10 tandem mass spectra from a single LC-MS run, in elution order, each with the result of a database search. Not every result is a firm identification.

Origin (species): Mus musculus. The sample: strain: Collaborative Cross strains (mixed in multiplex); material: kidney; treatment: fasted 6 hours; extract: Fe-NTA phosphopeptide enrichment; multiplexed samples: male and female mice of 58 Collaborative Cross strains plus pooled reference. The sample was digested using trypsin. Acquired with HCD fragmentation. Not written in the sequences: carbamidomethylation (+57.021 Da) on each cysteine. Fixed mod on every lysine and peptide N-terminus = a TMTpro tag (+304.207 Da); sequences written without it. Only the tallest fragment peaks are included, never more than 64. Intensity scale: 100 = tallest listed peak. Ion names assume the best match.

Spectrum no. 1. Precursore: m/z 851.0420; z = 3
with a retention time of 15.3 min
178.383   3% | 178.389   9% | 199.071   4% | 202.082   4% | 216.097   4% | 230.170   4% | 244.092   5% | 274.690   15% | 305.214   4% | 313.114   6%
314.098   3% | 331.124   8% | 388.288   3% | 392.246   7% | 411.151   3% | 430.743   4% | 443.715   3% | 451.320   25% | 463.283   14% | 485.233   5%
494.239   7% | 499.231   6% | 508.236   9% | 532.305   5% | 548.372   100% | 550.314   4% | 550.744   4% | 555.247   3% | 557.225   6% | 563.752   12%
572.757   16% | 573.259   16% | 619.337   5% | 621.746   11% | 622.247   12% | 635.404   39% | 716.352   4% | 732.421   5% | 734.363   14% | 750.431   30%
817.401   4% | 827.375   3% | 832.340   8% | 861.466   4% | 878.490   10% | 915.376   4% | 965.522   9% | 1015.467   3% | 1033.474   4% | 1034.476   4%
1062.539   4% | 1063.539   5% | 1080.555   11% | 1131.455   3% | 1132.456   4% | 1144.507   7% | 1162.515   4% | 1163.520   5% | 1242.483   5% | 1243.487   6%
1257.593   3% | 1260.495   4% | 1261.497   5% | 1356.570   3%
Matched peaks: y1 +K at 451.320; y2 +P at 548.372; y2²⁺ at 274.690; y3 +S at 635.404; y4 +D at 750.431; y5 +Q at 878.490; y6 +S at 965.522; b1 +S at 392.246; b2 +A at 463.283; b3 +S at 550.314; b5 +S(+79.97)D at 832.340; y4-H2O at 732.421; y5-NH3 at 861.466; y5-H2O²⁺ at 430.743; y7-NH3 at 1062.539; b3-H2O at 532.305; b4-H3PO4 at 619.337; b5-H3PO4 at 734.363; b6-H2O at 915.376; b8-H3PO4 at 1131.455; b9-H3PO4 at 1260.495; int. NS at 202.082; int. SQ at 216.097; int. QD at 244.092; int. SQD-H2O at 313.114; int. SQD at 331.124; cleaved tag at 305.214; y7-NH3+i at 1063.539; b8-H3PO4+i at 1132.456; b9-H3PO4+i at 1261.497
Candidate: SASS(+79.97)DTS(+79.97)EELNSQDSPK selected as M+1 - 45%; SASS(+79.97)DT(+79.97)SEELNSQDSPK selected as M+1 - 40%; SAS(+79.97)SDT(+79.97)SEELNSQDSPK selected as M+1 - 5%; SAS(+79.97)SDTS(+79.97)EELNSQDSPK selected as M+1 - 5%
Same sequence; the site is what is uncertain.

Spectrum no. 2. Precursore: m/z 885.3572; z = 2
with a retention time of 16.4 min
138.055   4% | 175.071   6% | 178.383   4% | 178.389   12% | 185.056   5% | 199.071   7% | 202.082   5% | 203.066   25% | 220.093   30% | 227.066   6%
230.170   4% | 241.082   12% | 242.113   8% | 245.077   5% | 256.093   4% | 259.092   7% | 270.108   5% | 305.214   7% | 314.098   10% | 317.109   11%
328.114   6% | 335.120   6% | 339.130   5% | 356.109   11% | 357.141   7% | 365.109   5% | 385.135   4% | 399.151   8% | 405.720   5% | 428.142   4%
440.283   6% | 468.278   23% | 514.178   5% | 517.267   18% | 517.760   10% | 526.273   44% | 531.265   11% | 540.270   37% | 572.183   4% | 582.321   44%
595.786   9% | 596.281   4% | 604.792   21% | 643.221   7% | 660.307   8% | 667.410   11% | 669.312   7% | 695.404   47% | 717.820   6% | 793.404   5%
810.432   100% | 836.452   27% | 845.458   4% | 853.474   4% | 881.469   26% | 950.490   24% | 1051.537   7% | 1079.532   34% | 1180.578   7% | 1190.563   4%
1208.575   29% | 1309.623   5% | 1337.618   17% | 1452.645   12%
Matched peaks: y2 +SN at 220.093; y3 +D at 335.120; b1 +Y at 468.278; b2 +N at 582.321; b3 +L at 695.404; b4 +D at 810.432; b5 +A at 881.469; y2-H2O at 202.082; y2-NH3 at 203.066; y3-H2O at 317.109; b4-NH3 at 793.404; b6-H3PO4 at 950.490; b7-H3PO4 at 1079.532; b8-H3PO4 at 1208.575; b9-H3PO4 at 1337.618; b10-H3PO4 at 1452.645; a1 at 440.283; a3 at 667.410; a5 at 853.474; int. ED-H2O at 227.066; int. EE-H2O at 241.082; int. ED at 245.077; int. EE at 259.092; cleaved tag at 305.214
Candidate: YNLDAS(+79.97)EEEDSN - 99%
PTMs: phosphorylation on S6
Formula: C63[13C]7H106N15[15N]2O34P
Share of listed intensity explained: 57%

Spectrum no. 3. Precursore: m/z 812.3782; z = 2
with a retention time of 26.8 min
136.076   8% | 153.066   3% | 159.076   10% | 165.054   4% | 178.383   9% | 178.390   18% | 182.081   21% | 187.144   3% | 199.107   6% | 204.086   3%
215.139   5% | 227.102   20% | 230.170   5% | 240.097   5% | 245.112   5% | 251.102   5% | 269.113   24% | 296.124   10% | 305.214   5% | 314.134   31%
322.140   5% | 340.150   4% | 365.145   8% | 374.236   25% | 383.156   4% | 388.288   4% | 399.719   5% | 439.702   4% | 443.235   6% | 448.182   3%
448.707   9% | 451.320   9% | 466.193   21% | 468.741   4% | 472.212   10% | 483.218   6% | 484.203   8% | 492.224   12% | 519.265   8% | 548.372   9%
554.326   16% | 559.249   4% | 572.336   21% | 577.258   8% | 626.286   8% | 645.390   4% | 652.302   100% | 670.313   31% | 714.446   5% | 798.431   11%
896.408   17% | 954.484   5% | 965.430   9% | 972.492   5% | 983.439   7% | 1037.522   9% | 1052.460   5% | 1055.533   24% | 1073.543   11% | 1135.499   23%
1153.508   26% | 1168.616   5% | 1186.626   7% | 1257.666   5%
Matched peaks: y1 +Y at 182.081; y2 +S at 269.113; y3 +A at 340.150; b1 +S(+79.97) at 472.212; b3 +PT at 670.313; b5 +PE at 896.408; b6 +S at 983.439; y2-H2O at 251.102; y3-H2O at 322.140; b3-H3PO4 at 572.336; b3-H2O at 652.302; b5-H3PO4 at 798.431; b6-H2O at 965.430; b7-H3PO4 at 972.492; b7-H2O at 1052.460; b8-H3PO4 at 1073.543; b8-H2O at 1153.508; b9-H3PO4 at 1186.626; b10-H3PO4 at 1257.666; int. AS at 159.076; int. TI-CO at 187.144; int. PT at 199.107; int. TI at 215.139; int. PE at 227.102; int. PES-H2O at 296.124; int. PES at 314.134; imm. Y at 136.076; cleaved tag at 305.214
Candidate: S(+79.97)PTPESSTIASY - 99%
PTMs: phosphorylation on S1
Formula: C61[13C]7H108N13[15N]2O28P
Share of listed intensity explained: 58%

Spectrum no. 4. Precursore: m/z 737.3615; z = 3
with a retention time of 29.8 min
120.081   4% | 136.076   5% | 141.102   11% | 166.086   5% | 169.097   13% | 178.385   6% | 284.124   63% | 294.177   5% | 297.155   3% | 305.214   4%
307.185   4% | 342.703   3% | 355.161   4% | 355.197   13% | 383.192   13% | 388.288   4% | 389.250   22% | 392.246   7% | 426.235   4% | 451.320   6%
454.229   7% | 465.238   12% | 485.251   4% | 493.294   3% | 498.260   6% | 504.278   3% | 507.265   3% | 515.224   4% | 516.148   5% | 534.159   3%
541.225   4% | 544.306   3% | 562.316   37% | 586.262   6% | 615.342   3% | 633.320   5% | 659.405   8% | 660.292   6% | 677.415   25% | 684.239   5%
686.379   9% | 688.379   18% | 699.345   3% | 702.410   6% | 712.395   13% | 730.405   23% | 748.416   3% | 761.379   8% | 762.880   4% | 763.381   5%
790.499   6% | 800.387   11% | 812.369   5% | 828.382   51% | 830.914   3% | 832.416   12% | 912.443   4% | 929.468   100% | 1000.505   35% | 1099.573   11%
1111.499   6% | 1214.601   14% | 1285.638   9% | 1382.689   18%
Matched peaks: y3 +LRT at 389.250; y4 +D at 504.278; y5 +E at 633.320; y6 +Q at 761.379; y7 +A at 832.416; y8 +P at 929.468; y8²⁺ at 465.238; y9 +A at 1000.505; y10 +V at 1099.573; y11 +D at 1214.601; y12 +A at 1285.638; y13 +P at 1382.689; b1 +S at 392.246; b2 +T at 493.294; b3 +S(+79.97) at 660.292; b5 +PA at 828.382; b8 +PAD at 1111.499; y8-NH3 at 912.443; b3-H3PO4 at 562.316; b5-H3PO4 at 730.405; a5 at 800.387; int. PA-CO at 141.102; int. PA at 169.097; int. PAD at 284.124; int. PAQ at 297.155; int. APAD at 355.161; int. PADV at 383.192; int. PADVA at 454.229; int. PAQED at 541.225; cleaved tag at 305.214
Candidate: STS(+79.97)PAPADVAPAQEDLRT - 98%
PTMs: phosphorylation on S3
Formula: C84[13C]7H150N23[15N]2O36P
Share of listed intensity explained: 71%

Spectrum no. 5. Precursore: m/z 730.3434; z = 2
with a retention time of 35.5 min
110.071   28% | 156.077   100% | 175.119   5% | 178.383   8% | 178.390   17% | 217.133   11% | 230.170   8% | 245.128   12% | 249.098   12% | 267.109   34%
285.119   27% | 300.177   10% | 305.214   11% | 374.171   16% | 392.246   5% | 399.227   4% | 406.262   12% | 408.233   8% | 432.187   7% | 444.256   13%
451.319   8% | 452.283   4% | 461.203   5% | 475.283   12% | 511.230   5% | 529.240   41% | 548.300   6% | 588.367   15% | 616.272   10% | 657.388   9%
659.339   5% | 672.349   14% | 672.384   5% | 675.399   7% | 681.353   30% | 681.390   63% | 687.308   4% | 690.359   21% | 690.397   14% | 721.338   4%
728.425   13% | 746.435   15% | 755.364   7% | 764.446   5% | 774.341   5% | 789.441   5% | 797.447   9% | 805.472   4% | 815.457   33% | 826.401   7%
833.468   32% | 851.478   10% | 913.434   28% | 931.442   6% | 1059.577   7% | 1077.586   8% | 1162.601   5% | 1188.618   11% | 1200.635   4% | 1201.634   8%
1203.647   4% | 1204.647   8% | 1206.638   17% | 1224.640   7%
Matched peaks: y1 +H at 156.077; y2 +E at 285.119; y3 +F at 432.187; y4 +P at 529.240; y5 +S at 616.272; y6 +A at 687.308; y7 +S at 774.341; b1 +T at 406.262; b6 at 931.442; y2-H2O at 267.109; y4-H2O at 511.230; b2-H3PO4 at 475.283; b3-H3PO4 at 588.367; b4-H3PO4 at 675.399; b4-H2O at 755.364; b5-H3PO4 at 746.435; b5-H2O at 826.401; b6-H3PO4 at 833.468; b6-H2O at 913.434; b8-H3PO4 at 1077.586; b9-H3PO4 at 1206.638; prec-H3PO4²⁺ at 681.353; prec-H2O²⁺ at 721.338; int. PF-CO at 217.133; int. PF at 245.128; int. PFE at 374.171; int. SPFE at 461.203; imm. H at 110.071; cleaved tag at 305.214
Candidate: TS(+79.97)LSASPFEH - 98%
PTMs: phosphorylation on S2
Formula: C55[13C]7H96N13[15N]2O23P
Share of listed intensity explained: 58%

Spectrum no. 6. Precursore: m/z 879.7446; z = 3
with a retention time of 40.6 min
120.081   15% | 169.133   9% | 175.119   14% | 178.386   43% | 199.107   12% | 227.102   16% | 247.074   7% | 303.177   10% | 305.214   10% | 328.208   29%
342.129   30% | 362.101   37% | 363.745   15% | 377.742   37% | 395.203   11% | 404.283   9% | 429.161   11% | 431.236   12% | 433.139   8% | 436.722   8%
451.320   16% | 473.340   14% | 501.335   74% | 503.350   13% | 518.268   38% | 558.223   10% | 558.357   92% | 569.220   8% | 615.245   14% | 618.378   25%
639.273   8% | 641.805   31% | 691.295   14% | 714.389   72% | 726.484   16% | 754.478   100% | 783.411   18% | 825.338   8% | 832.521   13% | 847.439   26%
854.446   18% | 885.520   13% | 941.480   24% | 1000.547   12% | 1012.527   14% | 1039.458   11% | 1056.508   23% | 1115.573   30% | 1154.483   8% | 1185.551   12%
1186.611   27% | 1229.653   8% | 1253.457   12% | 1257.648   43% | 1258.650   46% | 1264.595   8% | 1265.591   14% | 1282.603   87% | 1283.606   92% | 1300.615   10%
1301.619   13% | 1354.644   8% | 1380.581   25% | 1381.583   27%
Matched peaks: y1 +R at 175.119; y2 +Q at 303.177; y3 +Q at 431.236; y4 +S at 518.268; y6 +PV at 714.389; y9 +SAS(+79.97) at 1039.458; y10 +D at 1154.483; y12 +PE at 1380.581; b2 +PV at 501.335; b3 +G at 558.357; b5 +PV at 754.478; b6 +M at 885.520; b7 +D at 1000.547; b8 +D at 1115.573; b9 +A at 1186.611; b10 +A at 1257.648; y7-H3PO4 at 783.411; y8-H3PO4 at 854.446; y9-H3PO4 at 941.480; y10-H3PO4 at 1056.508; y11-H3PO4 at 1185.551; y12-H3PO4 at 1282.603; y12-H3PO4²⁺ at 641.805; a2 at 473.340; a5 at 726.484; a10 at 1229.653; int. PE-CO at 199.107; int. PE at 227.102; int. MD at 247.074; int. PED at 342.129; int. MDD at 362.101; int. PEDS at 429.161; int. MDDA at 433.139; int. PVMDD at 558.223; cleaved tag at 305.214; b10+i at 1258.650; y12-H3PO4+i at 1283.606; y12+i at 1381.583
Candidate: PVGPVMDDAAPEDSAS(+79.97)PVSQQR - 99%
PTMs: phosphorylation on S16
Formula: C101[13C]7H175N28[15N]2O42PS
Share of listed intensity explained: 74%

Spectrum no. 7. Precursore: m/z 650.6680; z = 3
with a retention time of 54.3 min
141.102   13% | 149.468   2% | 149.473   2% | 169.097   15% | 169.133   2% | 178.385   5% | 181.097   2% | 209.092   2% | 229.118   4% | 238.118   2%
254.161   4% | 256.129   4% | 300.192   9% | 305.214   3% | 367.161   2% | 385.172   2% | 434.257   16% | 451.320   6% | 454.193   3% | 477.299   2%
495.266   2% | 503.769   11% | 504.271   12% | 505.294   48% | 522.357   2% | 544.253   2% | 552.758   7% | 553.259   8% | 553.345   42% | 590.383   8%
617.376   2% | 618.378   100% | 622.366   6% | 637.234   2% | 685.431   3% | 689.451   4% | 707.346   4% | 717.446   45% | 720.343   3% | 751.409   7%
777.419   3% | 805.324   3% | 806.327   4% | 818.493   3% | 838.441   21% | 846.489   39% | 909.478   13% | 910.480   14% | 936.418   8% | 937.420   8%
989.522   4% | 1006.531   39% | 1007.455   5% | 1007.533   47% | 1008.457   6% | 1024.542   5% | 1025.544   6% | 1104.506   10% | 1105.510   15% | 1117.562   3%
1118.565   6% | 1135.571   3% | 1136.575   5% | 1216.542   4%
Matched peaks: y3 +PAL at 300.192; y5 +PR at 553.345; y6 +S(+79.97) at 720.343; y8 +SE at 936.418; y9 +A at 1007.455; y10 +P at 1104.506; y10²⁺ at 552.758; b1 +E at 434.257; b2 +A at 505.294; b3 +L at 618.378; b4 +V at 717.446; b5 +E at 846.489; y6-H3PO4 at 622.366; y7-H3PO4 at 751.409; y8-H3PO4 at 838.441; y9-H3PO4 at 909.478; y10-H3PO4 at 1006.531; y10-H3PO4²⁺ at 503.769; y11-H3PO4 at 1135.571; a2 at 477.299; a3 at 590.383; a4 at 689.451; a5 at 818.493; int. PA-CO at 141.102; int. PA at 169.097; int. VE at 229.118; int. PAS-H2O at 238.118; int. PR at 254.161; int. PAS at 256.129; int. EPAS at 385.172; cleaved tag at 305.214; y10-H3PO4²⁺+i at 504.271; y10²⁺+i at 553.259; y9-H3PO4+i at 910.480; y8+i at 937.420; y10-H3PO4+i at 1007.533; y9+i at 1008.457
Candidate: EALVEPASES(+79.97)PRPAL - 99%
PTMs: phosphorylation on S10
Formula: C76[13C]7H138N19[15N]2O30P
Share of listed intensity explained: 85%

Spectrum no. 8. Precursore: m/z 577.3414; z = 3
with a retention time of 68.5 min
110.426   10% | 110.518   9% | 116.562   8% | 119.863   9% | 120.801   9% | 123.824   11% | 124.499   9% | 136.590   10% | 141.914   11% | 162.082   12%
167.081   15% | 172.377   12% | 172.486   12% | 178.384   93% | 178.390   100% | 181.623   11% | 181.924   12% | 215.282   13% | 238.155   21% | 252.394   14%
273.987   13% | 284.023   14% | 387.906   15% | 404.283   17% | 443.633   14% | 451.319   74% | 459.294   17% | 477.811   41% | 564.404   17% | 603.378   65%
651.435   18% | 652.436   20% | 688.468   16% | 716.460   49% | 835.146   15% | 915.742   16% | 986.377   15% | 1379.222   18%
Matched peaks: y1 +K at 451.319; y2 +L at 564.404; y3 +S at 651.435; b1 +V at 404.283; b4 +AAG at 603.378; b5 +L at 716.460; a5 at 688.468
Candidate: VAAGLVS(+79.97)PSLK - 95%
PTMs: phosphorylation on S7
Formula: C63[13C]14H135N14[15N]4O23P
Share of listed intensity explained: 30%

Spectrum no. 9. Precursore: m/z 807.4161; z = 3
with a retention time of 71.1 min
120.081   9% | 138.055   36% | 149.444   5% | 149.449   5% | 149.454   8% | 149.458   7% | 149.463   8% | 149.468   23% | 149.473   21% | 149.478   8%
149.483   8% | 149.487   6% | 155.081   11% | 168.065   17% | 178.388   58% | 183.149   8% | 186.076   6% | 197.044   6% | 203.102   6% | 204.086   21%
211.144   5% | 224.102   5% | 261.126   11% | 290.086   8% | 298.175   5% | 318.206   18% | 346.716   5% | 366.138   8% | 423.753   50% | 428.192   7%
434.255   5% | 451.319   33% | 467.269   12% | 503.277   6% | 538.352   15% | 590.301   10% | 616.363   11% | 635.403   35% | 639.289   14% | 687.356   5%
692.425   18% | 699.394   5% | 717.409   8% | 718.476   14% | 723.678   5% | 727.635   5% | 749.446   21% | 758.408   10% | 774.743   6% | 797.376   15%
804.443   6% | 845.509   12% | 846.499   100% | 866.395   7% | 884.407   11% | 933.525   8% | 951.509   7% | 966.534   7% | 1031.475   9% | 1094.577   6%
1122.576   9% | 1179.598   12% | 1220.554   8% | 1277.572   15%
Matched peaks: y1 +K at 451.319; y2 +S at 538.352; y3 +P at 635.403; y3²⁺ at 318.206; y4 +G at 692.425; y4²⁺ at 346.716; y5 +G at 749.446; y6 +P at 846.499; y6²⁺ at 423.753; y7 +S at 933.525; y7²⁺ at 467.269; b1 +E at 434.255; b8 at 1220.554; b9 +G at 1277.572; b2-H3PO4 at 503.277; b3-H3PO4 at 616.363; b4-H3PO4 at 717.409; b4-H2O at 797.376; b5-H3PO4 at 804.443; b5-H2O at 884.407; b6-H3PO4 at 951.509; b6-H2O at 1031.475; b8-H3PO4 at 1122.576; b9-H3PO4 at 1179.598; int. GP at 155.081; int. PL-CO at 183.149; int. PL at 211.144; int. PLS at 298.175; imm. F at 120.081
Candidate: ES(+79.97)LTSFGNGPLSPGGPSK - 98%
PTMs: phosphorylation on S2
Formula: C91[13C]14H169N22[15N]4O36P
Share of listed intensity explained: 55%

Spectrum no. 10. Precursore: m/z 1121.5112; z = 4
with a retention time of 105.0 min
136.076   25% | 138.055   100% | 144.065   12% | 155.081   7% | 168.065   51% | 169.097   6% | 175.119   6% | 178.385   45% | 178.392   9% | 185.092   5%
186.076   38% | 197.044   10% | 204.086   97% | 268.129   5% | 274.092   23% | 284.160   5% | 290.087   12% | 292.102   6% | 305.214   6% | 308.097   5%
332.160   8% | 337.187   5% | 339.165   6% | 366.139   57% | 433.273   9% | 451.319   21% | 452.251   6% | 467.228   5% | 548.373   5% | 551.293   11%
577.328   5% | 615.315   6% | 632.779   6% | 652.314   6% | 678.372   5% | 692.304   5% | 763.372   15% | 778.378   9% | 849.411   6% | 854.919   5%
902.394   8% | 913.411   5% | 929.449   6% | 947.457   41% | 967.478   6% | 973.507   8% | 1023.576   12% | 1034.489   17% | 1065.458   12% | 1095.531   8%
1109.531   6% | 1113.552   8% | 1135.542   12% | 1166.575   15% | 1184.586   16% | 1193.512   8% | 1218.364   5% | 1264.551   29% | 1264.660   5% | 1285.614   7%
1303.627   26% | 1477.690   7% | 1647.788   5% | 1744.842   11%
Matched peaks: y1 +R at 175.119; y5 at 551.293; y7 +PD at 763.372; y9 +PS at 947.457; y10 +S at 1034.489; y11 +T at 1135.542; y13 +PA at 1303.627; y13²⁺ at 652.314; y15 +SS at 1477.690; y17 +GL at 1647.788; y18 +P at 1744.842; b1 +Q at 433.273; b4 +SSA at 678.372; b6 +S(+79.97)G at 902.394; b7 +Y at 1065.458; b8 +Q at 1193.512; b9 +A at 1264.551; y9-H2O at 929.449; y13-H2O at 1285.614; b7-H3PO4 at 967.478; b8-H3PO4 at 1095.531; b9-H3PO4 at 1166.575; int. PSF at 332.160; imm. Y at 136.076; cleaved tag at 305.214
Candidate: QSSAS(+79.97)GYQAPSTPSFPVS(+79.97)PAYYPGLSSPATSPSPDSAAFR selected as M+1 - 30%; QSSAS(+79.97)GYQAPST(+79.97)PSFPVSPAYYPGLSSPATSPSPDSAAFR selected as M+1 - 15%; QSSAS(+79.97)GYQAPS(+79.97)TPSFPVSPAYYPGLSSPATSPSPDSAAFR selected as M+1 - 10%; QSSAS(+79.97)GYQAPSTPS(+79.97)FPVSPAYYPGLSSPATSPSPDSAAFR selected as M+1 - 5%; other - 40%
Same sequence; the site is what is uncertain.